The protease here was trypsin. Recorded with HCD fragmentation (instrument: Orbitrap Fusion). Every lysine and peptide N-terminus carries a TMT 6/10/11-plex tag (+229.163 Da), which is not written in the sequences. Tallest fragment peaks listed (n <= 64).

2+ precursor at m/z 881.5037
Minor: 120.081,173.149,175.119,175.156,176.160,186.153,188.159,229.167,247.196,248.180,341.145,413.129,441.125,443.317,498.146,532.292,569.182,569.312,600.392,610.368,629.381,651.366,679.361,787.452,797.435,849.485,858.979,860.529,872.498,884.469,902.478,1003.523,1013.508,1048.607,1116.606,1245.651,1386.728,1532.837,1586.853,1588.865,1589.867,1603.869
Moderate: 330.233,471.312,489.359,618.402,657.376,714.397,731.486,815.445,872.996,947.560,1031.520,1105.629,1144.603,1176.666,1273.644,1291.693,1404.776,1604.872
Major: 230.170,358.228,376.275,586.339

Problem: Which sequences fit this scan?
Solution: QLDAGTSELELK
Match confidence: confident

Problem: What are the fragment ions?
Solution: intact tag at 230.17 | a1 at 330.23 | b1 at 358.23 | y1 at 376.28 | a2 at 443.32 | b2 at 471.31 | y2 at 489.36 | b3-17 at 569.31 | b3 at 586.34 | y3-18 at 600.39 | y3 at 618.40 | a4 at 629.38 | b4 at 657.38 | b5 at 714.40 | y4 at 731.49 | a6 at 787.45 | b6-18 at 797.44 | b6 at 815.45 | y5 at 860.53 | p-18^2 at 872.50 | p-17^2 at 873.00 | b7-18 at 884.47 | b7 at 902.48 | y6 at 947.56 | a8 at 1003.52 | b8-18 at 1013.51 | b8 at 1031.52 | y7 at 1048.61 | y8 at 1105.63 | a9 at 1116.61 | b9 at 1144.60 | y9 at 1176.67 | a10 at 1245.65 | b10 at 1273.64 | y10 at 1291.69 | b11 at 1386.73 | y11 at 1404.78

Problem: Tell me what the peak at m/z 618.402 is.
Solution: At m/z 618.402 the ion is y3, which denotes the last 3 residues (ELK), charge 1+.

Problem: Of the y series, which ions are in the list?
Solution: y1, y2, y3, y4, y5, y6, y7, y8, y9, y10 and y11.

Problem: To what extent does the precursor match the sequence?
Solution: Theoretical m/z 881.5036; mass error +0.2 ppm.

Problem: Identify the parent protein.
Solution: Cytochrome P450 9c1 (Cyp9c1, Q9W130), residues 168 to 179.